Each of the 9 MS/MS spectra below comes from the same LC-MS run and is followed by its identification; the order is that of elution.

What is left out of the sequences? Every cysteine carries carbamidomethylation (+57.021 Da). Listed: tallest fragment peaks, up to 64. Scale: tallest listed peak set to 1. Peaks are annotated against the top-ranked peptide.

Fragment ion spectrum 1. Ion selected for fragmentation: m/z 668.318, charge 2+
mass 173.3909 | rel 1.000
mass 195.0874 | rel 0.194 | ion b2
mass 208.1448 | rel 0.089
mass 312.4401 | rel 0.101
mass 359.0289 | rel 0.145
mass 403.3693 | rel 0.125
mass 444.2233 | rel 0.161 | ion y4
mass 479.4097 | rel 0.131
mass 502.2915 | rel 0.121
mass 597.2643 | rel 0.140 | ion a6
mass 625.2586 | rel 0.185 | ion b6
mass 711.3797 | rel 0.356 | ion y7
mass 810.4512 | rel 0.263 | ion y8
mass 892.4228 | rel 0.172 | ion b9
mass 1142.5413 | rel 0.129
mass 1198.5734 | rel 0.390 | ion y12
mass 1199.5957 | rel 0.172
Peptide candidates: {"HGESDVPAVPGDR": "90%"}
Elemental formula: C55H86N18O21; Matched intensity: 48%; Protein match: Beta-xylosidase (xynB, A0A0D8FQZ2)

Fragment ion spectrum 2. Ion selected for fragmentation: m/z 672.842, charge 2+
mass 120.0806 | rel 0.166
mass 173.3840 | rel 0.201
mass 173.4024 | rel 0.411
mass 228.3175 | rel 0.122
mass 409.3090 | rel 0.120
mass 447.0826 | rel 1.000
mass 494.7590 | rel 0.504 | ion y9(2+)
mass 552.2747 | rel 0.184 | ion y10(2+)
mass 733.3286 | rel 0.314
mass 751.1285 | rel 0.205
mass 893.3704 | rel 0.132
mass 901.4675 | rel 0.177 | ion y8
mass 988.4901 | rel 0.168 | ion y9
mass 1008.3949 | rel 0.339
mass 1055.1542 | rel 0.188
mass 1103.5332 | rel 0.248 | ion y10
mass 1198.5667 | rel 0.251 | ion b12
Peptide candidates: {"GALDSPDREGSLK": "90%"}
Elemental formula: C55H93N17O22; Matched intensity: 32%; Protein match: Vitamin B12-dependent ribonucleotide reductase (nrdJ, A0A0D8FYV7)

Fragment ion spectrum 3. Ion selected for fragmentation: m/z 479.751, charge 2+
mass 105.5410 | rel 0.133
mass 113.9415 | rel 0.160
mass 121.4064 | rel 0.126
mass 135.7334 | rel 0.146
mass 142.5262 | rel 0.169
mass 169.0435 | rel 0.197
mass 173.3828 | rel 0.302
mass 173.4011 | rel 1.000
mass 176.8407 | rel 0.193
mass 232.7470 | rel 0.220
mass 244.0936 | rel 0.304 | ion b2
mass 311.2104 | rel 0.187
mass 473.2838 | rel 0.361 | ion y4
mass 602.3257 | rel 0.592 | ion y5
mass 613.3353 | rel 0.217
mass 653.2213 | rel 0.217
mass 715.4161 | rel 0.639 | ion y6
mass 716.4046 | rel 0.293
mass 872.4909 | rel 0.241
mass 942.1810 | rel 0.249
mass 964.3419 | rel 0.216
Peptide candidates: {"DQLEANLR": "90%"}
Elemental formula: C39H67N13O15; Matched intensity: 31%; Protein match: Queuine tRNA-ribosyltransferase (tgt, A0A0D8FYV2)

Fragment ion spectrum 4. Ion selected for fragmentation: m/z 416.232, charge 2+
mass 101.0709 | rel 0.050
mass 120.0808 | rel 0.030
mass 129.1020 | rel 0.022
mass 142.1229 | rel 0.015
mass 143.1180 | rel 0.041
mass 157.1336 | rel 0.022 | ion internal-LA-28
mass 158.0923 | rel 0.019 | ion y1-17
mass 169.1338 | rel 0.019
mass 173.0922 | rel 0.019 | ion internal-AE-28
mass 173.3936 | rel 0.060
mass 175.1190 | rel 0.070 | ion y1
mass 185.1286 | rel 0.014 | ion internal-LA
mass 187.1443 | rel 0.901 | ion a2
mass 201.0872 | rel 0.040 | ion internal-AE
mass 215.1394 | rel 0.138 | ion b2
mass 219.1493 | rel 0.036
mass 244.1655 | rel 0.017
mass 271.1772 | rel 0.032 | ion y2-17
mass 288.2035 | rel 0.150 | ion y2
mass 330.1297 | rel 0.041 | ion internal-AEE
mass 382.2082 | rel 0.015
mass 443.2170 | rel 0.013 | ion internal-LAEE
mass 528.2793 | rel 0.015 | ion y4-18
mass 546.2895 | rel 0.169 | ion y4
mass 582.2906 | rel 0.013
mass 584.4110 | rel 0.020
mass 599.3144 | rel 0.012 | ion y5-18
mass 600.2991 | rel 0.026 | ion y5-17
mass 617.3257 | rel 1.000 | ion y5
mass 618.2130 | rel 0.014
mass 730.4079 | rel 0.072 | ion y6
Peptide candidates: {"TLAEELR": "99%"}
Elemental formula: C35H62N10O13; Matched intensity: 89%; Protein match: Dihydroxy-acid dehydratase (ilvD, A0A0D8FWM1)

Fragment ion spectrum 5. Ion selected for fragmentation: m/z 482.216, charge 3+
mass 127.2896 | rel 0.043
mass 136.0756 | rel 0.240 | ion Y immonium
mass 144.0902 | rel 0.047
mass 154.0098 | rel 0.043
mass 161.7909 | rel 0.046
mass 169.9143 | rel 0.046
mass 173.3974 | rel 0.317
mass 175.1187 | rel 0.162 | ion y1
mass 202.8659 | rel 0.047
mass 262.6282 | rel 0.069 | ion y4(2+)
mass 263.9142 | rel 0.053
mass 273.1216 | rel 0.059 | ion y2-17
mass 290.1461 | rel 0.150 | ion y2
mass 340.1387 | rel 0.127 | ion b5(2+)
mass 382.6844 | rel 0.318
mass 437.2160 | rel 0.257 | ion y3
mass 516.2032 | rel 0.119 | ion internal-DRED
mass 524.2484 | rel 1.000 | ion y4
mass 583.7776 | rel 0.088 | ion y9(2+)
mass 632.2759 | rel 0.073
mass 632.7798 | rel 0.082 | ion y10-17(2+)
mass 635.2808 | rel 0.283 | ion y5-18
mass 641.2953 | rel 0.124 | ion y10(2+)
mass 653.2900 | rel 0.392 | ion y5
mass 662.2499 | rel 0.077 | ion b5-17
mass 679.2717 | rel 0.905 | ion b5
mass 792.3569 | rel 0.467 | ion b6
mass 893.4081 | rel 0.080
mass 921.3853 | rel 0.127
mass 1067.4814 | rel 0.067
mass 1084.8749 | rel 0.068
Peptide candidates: {"YDREDLESFDR": "99%"}
Elemental formula: C61H89N17O24; Matched intensity: 77%; Protein match: Ribonuclease G (rng, A0A0D8FY37)

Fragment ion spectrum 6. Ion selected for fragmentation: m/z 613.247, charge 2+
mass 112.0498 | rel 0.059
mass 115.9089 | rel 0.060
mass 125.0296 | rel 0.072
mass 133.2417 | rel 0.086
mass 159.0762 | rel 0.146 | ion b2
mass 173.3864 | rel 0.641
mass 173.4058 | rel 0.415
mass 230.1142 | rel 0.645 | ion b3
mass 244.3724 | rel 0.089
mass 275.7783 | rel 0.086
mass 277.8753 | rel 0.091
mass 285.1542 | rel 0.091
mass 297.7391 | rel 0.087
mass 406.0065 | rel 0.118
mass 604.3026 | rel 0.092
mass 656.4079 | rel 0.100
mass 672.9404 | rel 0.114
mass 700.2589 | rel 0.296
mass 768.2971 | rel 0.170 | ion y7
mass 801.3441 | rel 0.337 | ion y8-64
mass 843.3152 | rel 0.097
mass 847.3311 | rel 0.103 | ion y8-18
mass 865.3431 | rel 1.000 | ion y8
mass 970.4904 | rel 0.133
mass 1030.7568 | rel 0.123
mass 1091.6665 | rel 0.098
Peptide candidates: {"SAAMPPGGM(+15.99)EDF": "90%"}
Elemental formula: C51H76N12O19S2; Matched intensity: 45%; Protein match: Chaperonin GroEL (groL2, A0A0D8FWT3)

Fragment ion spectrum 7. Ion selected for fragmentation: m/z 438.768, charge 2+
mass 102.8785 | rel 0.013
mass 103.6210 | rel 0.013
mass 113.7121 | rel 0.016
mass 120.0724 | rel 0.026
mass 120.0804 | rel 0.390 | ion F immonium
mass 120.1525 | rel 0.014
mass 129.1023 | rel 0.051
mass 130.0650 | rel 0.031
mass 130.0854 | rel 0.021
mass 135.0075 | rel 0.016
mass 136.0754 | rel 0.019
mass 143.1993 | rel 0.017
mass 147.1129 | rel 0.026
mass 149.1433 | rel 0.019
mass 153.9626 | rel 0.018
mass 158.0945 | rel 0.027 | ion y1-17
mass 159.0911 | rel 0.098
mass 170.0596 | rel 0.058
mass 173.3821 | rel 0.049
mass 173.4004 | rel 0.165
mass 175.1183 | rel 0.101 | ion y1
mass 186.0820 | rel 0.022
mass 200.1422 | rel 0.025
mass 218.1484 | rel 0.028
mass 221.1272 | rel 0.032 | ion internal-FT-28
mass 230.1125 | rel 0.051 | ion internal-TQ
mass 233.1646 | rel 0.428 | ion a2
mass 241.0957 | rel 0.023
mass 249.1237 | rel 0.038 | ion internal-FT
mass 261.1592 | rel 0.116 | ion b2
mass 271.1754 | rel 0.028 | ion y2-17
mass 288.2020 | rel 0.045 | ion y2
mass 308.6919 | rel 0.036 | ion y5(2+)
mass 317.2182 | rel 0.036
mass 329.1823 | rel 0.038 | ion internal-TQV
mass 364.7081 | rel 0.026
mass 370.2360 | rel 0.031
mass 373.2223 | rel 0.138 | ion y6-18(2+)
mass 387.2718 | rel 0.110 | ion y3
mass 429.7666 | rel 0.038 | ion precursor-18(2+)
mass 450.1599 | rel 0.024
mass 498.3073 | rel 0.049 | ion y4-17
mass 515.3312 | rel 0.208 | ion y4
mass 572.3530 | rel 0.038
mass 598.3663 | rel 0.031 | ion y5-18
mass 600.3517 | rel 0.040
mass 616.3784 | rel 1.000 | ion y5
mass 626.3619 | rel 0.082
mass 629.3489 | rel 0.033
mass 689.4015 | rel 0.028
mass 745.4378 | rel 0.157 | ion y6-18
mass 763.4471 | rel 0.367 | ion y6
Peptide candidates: {"LFTQVLR": "99%"}
Elemental formula: C41H69N11O10; Matched intensity: 76%; Protein match: Transketolase (tkt1, A0A0D8FXP6)

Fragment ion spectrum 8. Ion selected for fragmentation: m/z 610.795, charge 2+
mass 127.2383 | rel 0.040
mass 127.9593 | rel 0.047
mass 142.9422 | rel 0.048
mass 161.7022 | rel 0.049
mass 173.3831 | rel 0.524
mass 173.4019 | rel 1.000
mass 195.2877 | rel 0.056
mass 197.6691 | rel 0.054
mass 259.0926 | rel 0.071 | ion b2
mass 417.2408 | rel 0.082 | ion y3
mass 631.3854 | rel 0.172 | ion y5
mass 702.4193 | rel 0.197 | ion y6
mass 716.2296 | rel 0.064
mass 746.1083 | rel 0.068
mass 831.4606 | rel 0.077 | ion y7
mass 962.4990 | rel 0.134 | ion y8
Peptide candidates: {"EEMEATIELR": "99%"}
Elemental formula: C50H85N13O20S; Matched intensity: 27%; Protein match: 50S ribosomal protein L25 (rplY, A0A0D8FUX0)

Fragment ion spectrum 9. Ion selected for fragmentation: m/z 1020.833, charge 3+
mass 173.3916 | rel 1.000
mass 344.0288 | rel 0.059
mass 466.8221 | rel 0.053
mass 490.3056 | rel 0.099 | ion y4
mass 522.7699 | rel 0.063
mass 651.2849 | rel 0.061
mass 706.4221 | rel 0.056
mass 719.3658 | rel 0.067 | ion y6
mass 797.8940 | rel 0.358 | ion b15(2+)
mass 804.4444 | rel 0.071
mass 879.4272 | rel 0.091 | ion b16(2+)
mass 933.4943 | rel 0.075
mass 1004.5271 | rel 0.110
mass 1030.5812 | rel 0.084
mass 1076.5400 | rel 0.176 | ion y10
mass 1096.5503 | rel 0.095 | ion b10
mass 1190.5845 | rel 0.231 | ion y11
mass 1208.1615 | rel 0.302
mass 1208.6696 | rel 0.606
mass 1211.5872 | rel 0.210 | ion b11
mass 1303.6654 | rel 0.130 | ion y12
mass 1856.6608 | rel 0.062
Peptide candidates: {"SGIAAHPYWIDPTNAYLNGSNVDNPVFK": "90%"}
Elemental formula: C140H202N36O42; Matched intensity: 36%; Protein match: Uncharacterized protein (FEAC_02210, A0A0D8FY17)

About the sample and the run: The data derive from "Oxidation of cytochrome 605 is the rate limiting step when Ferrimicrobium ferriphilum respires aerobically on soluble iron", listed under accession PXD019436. The sample material stems from Ferrimicrobium acidiphilum DSM 19497. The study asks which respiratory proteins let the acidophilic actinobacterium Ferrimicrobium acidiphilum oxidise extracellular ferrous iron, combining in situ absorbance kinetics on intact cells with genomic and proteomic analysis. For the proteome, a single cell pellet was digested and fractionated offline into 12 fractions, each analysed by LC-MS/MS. Experimental condition: run type: fraction series; strain: DSM 19497; material: cells; fraction: basic reverse phase fraction 02. The enzyme used for digestion was trypsin. Data were collected with HCD fragmentation on Orbitrap Fusion.